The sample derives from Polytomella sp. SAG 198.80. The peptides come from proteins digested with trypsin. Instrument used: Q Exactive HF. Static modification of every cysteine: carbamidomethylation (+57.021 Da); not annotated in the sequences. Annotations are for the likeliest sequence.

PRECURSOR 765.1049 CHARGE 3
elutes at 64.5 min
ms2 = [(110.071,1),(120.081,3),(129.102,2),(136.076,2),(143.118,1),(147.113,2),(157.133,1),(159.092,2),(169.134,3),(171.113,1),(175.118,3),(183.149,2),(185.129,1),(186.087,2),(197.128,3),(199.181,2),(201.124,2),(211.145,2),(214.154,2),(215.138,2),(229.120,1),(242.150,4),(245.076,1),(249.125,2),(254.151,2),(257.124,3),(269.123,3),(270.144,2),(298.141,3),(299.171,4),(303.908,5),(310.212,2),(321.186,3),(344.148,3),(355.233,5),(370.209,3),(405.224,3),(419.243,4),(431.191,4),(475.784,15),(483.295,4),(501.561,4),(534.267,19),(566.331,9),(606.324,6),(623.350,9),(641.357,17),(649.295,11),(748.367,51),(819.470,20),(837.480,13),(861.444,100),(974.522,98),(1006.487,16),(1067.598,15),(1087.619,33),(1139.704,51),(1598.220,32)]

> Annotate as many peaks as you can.
y1 +R at 175.118, y3 +VM at 405.224, y4 +E at 534.267, y5 +D at 649.295, y6 +V at 748.367, y7 +L at 861.444, y8 +L at 974.522, y9 +L at 1087.619, b2 +QI at 242.150, b3 +L at 355.233, b4 +Q at 483.295, b6 +SA at 641.357, b8 +PV at 837.480, b6-H2O at 623.350, b8-H2O at 819.470, a2 at 214.154, int(LA-CO) at 157.133, int(PV-CO) at 169.134, int(LA) at 185.129, int(GQ) at 186.087, int(PV) at 197.128, int(DE) at 245.076, int(AGQ) at 257.124, int(GQL) at 299.171, int(PVL) at 310.212, int(LAGQ) at 370.209, int(PVLAGQ) at 566.331

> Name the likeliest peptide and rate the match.
QILQSAPVLAGQLLLVDEVMR
Confidence: 99%

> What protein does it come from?
T-complex protein 1 subunit zeta (PPAR00522_LOCUS15288, A0A7S0VF85, Polytomella parva), residues 505 to 525.

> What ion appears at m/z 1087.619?
Identity of m/z 1087.619: y9 - the last 9 residues (LLLVDEVMR), charge 1+.

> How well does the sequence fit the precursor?
The calculated m/z equals 765.1031; accordingly, the error equals +2.3 ppm.